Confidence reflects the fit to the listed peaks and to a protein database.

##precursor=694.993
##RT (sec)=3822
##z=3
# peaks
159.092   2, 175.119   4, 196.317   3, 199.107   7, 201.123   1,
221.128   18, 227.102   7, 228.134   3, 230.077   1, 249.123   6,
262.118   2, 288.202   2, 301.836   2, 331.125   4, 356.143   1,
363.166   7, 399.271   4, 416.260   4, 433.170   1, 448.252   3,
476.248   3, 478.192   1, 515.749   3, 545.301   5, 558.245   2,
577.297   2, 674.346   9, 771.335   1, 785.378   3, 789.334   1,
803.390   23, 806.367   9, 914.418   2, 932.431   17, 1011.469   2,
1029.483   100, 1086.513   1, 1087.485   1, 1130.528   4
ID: TFNITNDFTPEEEEQIR [high, 99%]
Elemental formula: C90H135N23O34; Calculated mass: 2081.9542 Da; Matched intensity: 92%; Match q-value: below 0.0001; Source protein: E3 ubiquitin ligase complex SCF subunit (SMACR_01944, A0A8S8ZGP0); Observed mass: 2081.957 Da; Stretches of unproven order: T1-F2, N6-D7
Annotated peaks:
- y1, 175.119
- TP internal, 199.107
- a2, 221.128
- PE internal, 227.102
- NI internal, 228.134
- ND internal, 230.077
- b2, 249.123
- FN internal, 262.118
- y2, 288.202
- TND internal, 331.125
- PEE internal, 356.143
- b3, 363.166
- y3, 416.260
- a4, 448.252
- b4, 476.248
- TNDF internal, 478.192
- y4, 545.301
- b5, 577.297
- y5, 674.346
- y6-H2O, 785.378
- b7-NH3, 789.334
- y6, 803.390
- b7, 806.367
- y7-H2O, 914.418
- y7, 932.431
- y8-H2O, 1011.469
- y8, 1029.483
- y9, 1130.528

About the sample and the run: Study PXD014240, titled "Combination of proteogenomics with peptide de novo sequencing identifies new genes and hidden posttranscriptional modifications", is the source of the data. The origin of the sample is Sordaria macrospora. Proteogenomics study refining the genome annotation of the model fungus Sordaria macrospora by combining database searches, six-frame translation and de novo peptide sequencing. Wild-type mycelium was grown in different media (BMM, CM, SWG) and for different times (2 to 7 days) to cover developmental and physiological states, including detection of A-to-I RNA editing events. Sample conditions: strain: R19027 (wild type); genotype: wild type; genome: PRJNA391581; material: mycelium; time: 7 days; medium: BMM liquid medium; method: trypsin digestion, pH 8. The proteins underwent trypsin digestion.